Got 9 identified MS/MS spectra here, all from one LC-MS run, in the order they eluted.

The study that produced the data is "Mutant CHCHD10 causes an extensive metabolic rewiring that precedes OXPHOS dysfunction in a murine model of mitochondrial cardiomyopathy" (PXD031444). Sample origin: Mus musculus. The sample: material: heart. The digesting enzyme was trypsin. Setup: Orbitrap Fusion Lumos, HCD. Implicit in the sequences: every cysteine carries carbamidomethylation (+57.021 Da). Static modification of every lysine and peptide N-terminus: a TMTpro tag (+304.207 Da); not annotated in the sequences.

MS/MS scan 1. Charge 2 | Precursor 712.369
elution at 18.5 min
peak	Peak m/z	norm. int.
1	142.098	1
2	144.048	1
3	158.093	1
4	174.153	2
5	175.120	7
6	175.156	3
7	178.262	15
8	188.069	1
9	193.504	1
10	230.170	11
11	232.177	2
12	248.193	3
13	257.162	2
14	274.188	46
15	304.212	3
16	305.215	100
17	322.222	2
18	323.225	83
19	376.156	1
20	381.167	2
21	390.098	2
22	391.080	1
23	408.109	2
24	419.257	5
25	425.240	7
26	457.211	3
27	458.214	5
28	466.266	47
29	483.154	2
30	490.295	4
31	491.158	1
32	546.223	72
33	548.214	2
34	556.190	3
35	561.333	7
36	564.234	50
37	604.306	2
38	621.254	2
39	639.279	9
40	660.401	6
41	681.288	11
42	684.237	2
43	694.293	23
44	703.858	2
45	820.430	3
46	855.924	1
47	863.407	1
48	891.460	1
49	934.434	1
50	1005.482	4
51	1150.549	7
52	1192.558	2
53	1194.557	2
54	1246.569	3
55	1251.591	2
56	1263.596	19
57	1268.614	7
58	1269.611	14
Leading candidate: NAAVCAGSDVR
Match probability: 0.99
Alternatives: -
Fragment ions:
m/z 175.12: y1
m/z 274.19: y2
m/z 604.31: y6
m/z 863.41: y8
m/z 934.43: y9
m/z 1005.48: y10
m/z 419.26: b1
m/z 490.30: b2
m/z 561.33: b3
m/z 660.40: b4
m/z 820.43: b5
m/z 891.46: b6
m/z 1150.55: b9
m/z 158.09: y1-NH3
m/z 257.16: y2-NH3
m/z 703.86: parent-NH3++
m/z 305.22: tag ion

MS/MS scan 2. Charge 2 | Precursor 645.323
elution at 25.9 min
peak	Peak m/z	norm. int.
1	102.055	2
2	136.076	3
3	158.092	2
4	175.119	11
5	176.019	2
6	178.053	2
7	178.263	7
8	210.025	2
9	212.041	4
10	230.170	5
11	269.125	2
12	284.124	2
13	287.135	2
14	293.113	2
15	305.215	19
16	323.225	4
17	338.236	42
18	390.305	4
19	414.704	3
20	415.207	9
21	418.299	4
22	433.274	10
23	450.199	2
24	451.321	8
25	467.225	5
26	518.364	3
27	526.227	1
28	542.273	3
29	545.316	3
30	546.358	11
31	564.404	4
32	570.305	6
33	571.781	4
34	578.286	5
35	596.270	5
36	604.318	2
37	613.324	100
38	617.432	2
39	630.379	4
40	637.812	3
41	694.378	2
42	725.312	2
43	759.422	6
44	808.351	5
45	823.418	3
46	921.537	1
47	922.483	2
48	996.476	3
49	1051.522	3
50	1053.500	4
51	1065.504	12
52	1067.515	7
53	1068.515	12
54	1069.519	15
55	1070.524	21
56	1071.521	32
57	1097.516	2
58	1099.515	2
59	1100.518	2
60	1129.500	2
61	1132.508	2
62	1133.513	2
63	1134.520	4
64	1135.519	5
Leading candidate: LM[+15.9949]EEYER
Match probability: 0.90
Alternatives: -
Fragment ions:
m/z 175.12: y1
m/z 467.23: y3
m/z 596.27: y4
m/z 725.31: y5
m/z 418.30: b1
m/z 694.38: b3
m/z 823.42: b4
m/z 158.09: y1-NH3
m/z 287.14: y2-NH3
m/z 450.20: y3-NH3
m/z 808.35: y6-CH4SO
m/z 630.38: b3-CH4SO
m/z 759.42: b4-CH4SO
m/z 922.48: b5-CH4SO
m/z 1051.52: b6-CH4SO
m/z 1097.52: b6-H2O
m/z 390.31: a1
m/z 613.32: parent-CH4SO++
m/z 102.06: imm(E)
m/z 136.08: imm(Y)
m/z 305.22: tag ion

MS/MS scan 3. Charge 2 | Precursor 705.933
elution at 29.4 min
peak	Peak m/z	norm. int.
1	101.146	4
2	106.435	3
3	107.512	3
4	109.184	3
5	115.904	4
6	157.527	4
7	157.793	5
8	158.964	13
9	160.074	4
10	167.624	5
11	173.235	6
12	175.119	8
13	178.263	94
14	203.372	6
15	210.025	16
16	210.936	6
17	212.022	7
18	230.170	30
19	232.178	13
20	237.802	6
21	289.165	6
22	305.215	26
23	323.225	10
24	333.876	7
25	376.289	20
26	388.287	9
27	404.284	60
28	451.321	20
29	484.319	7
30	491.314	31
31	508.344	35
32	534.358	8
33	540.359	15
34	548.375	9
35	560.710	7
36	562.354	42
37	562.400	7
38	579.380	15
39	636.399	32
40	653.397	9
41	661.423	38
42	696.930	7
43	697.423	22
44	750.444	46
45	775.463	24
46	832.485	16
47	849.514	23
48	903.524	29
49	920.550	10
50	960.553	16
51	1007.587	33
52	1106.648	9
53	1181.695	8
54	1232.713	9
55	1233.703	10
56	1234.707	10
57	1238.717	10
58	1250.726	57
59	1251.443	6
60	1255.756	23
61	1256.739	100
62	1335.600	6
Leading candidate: VSAVNGAGK
Match probability: 0.99
Alternatives: -
Fragment ions:
m/z 451.32: y1
m/z 508.34: y2
m/z 579.38: y3
m/z 636.40: y4
m/z 750.44: y5
m/z 849.51: y6
m/z 920.55: y7
m/z 1007.59: y8
m/z 404.28: b1
m/z 491.31: b2
m/z 562.35: b3
m/z 661.42: b4
m/z 775.46: b5
m/z 832.49: b6
m/z 903.52: b7
m/z 960.55: b8
m/z 376.29: a1
m/z 534.36: a3
m/z 696.93: parent-H2O++
m/z 697.42: parent-NH3++
m/z 305.22: tag ion

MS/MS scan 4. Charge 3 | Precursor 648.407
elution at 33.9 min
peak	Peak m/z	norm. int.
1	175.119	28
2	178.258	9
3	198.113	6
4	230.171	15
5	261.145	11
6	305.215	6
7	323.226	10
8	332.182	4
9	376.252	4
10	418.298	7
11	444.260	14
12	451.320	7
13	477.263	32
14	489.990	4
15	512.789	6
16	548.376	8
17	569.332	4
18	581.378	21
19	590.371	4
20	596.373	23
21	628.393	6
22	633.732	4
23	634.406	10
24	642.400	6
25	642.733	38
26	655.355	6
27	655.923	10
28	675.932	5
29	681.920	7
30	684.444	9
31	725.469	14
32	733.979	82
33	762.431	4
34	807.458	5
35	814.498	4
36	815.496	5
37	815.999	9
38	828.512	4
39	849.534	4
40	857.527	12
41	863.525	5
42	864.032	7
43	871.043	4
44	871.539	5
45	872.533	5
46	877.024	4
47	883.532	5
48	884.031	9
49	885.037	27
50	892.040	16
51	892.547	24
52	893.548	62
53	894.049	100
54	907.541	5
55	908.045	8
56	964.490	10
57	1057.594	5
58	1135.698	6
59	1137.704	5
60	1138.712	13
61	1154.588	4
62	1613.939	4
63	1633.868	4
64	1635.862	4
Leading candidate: GDVPTKRPPVLR
Match probability: 0.90
Alternatives: -
Fragment ions:
m/z 175.12: y1
m/z 581.38: y5
m/z 684.44: y9++
m/z 733.98: y10++
m/z 477.26: b2
m/z 681.92: b7++
m/z 828.51: b10++
m/z 675.93: y9-NH3++
m/z 725.47: y10-NH3++
m/z 642.40: parent-H2O+++
m/z 642.73: parent-NH3+++
m/z 305.22: tag ion

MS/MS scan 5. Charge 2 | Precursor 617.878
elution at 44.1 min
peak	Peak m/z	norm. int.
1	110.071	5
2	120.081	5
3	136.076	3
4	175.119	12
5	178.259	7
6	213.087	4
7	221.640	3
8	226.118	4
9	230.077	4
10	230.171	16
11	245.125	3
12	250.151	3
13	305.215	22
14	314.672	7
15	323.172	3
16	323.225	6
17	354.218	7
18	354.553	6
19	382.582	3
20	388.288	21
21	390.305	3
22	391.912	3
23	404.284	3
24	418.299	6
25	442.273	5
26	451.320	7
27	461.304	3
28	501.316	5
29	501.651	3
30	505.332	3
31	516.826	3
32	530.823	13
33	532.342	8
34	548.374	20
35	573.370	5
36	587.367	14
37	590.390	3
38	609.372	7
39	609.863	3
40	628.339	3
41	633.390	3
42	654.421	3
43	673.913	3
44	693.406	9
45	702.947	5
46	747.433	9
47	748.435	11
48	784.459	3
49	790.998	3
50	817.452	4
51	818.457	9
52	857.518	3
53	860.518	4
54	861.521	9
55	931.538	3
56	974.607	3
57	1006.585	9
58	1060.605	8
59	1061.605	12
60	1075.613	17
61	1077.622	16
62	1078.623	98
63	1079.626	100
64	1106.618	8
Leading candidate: LSQNLISR
Match probability: 0.90
Alternatives: -
Fragment ions:
m/z 175.12: y1
m/z 817.45: y7
m/z 418.30: b1
m/z 505.33: b2
m/z 633.39: b3
m/z 747.43: b4
m/z 860.52: b5
m/z 245.13: y2-NH3
m/z 390.31: a1
m/z 305.22: tag ion

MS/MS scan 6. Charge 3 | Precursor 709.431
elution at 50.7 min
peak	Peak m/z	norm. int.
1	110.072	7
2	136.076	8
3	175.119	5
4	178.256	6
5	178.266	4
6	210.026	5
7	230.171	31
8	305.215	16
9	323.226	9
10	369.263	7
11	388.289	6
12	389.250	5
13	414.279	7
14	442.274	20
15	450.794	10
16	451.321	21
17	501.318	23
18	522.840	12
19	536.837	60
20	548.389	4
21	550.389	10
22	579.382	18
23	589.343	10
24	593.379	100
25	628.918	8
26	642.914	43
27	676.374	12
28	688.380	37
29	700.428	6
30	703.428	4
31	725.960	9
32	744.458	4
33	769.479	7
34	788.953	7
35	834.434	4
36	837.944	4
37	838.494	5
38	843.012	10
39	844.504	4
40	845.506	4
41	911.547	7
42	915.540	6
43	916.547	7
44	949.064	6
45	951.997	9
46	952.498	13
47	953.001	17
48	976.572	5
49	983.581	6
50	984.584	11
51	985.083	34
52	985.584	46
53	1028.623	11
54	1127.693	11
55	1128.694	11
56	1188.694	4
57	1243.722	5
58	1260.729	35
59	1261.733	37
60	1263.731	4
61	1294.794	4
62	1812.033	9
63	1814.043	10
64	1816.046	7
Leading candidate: HFSPEELKVK
Match probability: 0.90
Alternatives: -
Fragment ions:
m/z 451.32: y1
m/z 550.39: y2
m/z 548.39: y4++
m/z 725.96: y7++
m/z 769.48: y8++
m/z 843.01: y9++
m/z 442.27: b1
m/z 589.34: b2
m/z 676.37: b3
m/z 788.95: b8++
m/z 838.49: b9++
m/z 414.28: a1
m/z 703.43: parent-H2O+++
m/z 110.07: imm(H)
m/z 305.22: tag ion

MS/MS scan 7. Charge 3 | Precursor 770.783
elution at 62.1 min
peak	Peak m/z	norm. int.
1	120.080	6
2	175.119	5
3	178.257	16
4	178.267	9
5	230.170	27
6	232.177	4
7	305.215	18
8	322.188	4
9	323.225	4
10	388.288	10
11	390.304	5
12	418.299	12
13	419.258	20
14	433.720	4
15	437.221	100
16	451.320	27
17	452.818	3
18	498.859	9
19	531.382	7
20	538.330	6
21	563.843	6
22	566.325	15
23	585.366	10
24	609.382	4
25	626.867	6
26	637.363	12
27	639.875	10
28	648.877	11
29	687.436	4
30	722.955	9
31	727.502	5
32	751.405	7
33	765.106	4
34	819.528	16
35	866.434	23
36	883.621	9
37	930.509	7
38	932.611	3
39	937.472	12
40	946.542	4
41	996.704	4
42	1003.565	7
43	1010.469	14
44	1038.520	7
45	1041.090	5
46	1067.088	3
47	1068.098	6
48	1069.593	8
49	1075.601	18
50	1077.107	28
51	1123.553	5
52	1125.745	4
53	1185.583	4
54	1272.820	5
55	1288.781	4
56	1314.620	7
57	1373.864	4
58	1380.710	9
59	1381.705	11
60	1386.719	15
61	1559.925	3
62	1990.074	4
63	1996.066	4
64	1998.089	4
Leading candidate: NFANDATFEIKK
Match probability: 0.99
Alternatives: -
Fragment ions:
m/z 451.32: y1
m/z 883.62: y2
m/z 996.70: y3
m/z 498.86: y3++
m/z 1125.75: y4
m/z 1272.82: y5
m/z 1373.86: y6
m/z 687.44: y6++
m/z 722.96: y7++
m/z 1559.93: y8
m/z 946.54: y11++
m/z 419.26: b1
m/z 566.33: b2
m/z 637.36: b3
m/z 751.41: b4
m/z 866.43: b5
m/z 937.47: b6
m/z 1038.52: b7
m/z 1185.58: b8
m/z 1314.62: b9
m/z 930.51: b11++
m/z 538.33: a2
m/z 765.11: parent-NH3+++
m/z 120.08: imm(F)
m/z 305.22: tag ion

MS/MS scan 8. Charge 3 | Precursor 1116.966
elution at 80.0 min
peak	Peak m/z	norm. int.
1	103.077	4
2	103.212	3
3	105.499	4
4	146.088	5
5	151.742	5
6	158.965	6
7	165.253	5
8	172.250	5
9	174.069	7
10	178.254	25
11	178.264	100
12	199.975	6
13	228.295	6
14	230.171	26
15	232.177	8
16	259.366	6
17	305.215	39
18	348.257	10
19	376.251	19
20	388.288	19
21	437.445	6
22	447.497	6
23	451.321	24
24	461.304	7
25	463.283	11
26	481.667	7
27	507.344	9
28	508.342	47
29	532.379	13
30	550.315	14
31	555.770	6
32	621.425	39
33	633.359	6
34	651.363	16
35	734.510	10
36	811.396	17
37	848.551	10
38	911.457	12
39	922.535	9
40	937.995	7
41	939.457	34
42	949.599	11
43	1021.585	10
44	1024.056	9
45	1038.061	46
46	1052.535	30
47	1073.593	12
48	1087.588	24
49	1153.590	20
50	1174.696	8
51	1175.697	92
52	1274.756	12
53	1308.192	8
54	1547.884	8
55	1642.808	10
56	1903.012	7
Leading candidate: ASSTCQLTFENVKVPETNILGK
Match probability: 0.99
Alternatives: -
Fragment ions:
m/z 451.32: y1
m/z 508.34: y2
m/z 621.43: y3
m/z 734.51: y4
m/z 848.55: y5
m/z 949.60: y6
m/z 1175.70: y8
m/z 1274.76: y9
m/z 376.25: b1
m/z 463.28: b2
m/z 550.32: b3
m/z 651.36: b4
m/z 811.40: b5
m/z 939.46: b6
m/z 1052.54: b7
m/z 1153.59: b8
m/z 1642.81: b12
m/z 1038.06: b13++
m/z 1087.59: b14++
m/z 1308.19: b18++
m/z 633.36: b4-H2O
m/z 348.26: a1
m/z 911.46: a6
m/z 532.38: int(VK)
m/z 305.22: tag ion

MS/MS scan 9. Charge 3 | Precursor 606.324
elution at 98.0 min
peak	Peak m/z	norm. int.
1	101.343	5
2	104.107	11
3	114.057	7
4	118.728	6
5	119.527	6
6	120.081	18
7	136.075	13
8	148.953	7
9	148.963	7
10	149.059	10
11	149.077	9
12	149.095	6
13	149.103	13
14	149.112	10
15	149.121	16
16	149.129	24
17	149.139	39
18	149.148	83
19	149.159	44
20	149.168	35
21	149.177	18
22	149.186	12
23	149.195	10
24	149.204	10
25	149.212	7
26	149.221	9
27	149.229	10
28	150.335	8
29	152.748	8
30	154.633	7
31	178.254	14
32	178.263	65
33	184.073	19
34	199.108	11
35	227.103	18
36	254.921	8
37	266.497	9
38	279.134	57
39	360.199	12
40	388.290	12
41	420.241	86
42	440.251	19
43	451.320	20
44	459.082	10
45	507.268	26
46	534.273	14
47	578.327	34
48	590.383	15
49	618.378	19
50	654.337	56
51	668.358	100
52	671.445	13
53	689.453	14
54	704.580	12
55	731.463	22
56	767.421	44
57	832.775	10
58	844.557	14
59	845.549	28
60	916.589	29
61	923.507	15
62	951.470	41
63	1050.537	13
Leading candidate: TFDPEGVLFFAGGR
Match probability: 0.99
Alternatives: -
Fragment ions:
m/z 360.20: y4
m/z 507.27: y5
m/z 654.34: y6
m/z 767.42: y7
m/z 923.51: y9
m/z 668.36: b3
m/z 951.47: b6
m/z 1050.54: b7
m/z 120.08: imm(F)